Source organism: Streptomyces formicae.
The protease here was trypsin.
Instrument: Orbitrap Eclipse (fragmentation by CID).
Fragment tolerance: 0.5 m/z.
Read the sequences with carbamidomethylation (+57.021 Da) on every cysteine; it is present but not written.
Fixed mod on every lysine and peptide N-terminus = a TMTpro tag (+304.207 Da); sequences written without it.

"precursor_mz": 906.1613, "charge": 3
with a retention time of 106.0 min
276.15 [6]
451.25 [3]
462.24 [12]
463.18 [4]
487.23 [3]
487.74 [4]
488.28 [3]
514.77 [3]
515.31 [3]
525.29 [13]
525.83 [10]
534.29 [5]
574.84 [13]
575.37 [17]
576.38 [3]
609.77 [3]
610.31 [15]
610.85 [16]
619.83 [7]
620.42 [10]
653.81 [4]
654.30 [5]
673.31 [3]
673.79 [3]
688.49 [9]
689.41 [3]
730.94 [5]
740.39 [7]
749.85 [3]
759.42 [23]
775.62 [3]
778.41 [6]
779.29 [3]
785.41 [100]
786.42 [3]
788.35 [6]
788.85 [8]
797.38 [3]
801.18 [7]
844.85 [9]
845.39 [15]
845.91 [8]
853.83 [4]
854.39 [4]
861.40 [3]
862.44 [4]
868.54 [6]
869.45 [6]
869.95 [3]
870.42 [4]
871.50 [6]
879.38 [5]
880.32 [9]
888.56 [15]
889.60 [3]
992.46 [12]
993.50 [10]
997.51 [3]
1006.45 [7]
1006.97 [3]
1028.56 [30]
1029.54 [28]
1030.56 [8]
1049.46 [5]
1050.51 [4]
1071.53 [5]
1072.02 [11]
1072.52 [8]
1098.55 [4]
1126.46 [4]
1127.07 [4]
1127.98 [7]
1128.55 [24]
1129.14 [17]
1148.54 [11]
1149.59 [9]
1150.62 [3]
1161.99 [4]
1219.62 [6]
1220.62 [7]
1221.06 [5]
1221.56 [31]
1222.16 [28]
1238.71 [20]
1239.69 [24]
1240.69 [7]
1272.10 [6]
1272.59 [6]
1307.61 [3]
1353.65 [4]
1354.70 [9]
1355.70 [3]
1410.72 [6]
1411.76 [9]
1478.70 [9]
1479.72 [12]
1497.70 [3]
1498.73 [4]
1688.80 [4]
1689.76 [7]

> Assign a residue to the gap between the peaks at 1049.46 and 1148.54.
A gap of 99.08 fits valine (V), residue mass 99.07.

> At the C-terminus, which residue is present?
The residue is arginine (R).

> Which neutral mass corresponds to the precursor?
The neutral mass is 2715.462 Da, from (m/z − 1.00728) × 3.

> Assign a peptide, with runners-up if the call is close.
DNPFTLGVASGDPLPGSVLLWTR - 0.99

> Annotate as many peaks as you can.
y2+ at 276.15 | y3+ at 462.24 | y4+ at 575.37 | y5+ at 688.49 | y9+ at 1028.56 | y9++ at 514.77 | y11+ at 1238.71 | y11++ at 619.83 | y12+ at 1353.65 | y13+ at 1410.72 | y14+ at 1497.70 | y15++ at 785.41 | b2+ at 534.29 | b4+ at 778.41 | b5+ at 879.38 | b6+ at 992.46 | b7+ at 1049.46 | b7++ at 525.29 | b8+ at 1148.54 | b8++ at 574.84 | b9+ at 1219.62 | b9++ at 610.31 | b12+ at 1478.70 | b13++ at 788.35 | b14+ at 1688.80 | b14++ at 845.39 | b19++ at 1072.02 | b20++ at 1128.55 | b21++ at 1221.56 | b5-H2O+ at 861.40 | b5-NH3+ at 862.44 | y3+ isotope at 463.18 | y4+ isotope at 576.38 | y5+ isotope at 689.41 | b4+ isotope at 779.29 | b6+ isotope at 993.50 | b8+ isotope at 1149.59

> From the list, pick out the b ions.
b2, b4, b5, b6, b7, b8, b9, b12, b13, b14, b19, b20 and b21.

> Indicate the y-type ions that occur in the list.
y2, y3, y4, y5, y9, y11, y12, y13, y14 and y15.

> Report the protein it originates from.
Alkaline phosphatase (KY5_2288c, A0A291Q712), residues 58 to 80.

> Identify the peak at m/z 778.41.
Peak at m/z 778.41, assigned b4+: the first 4 residues (DNPF), charge 1+.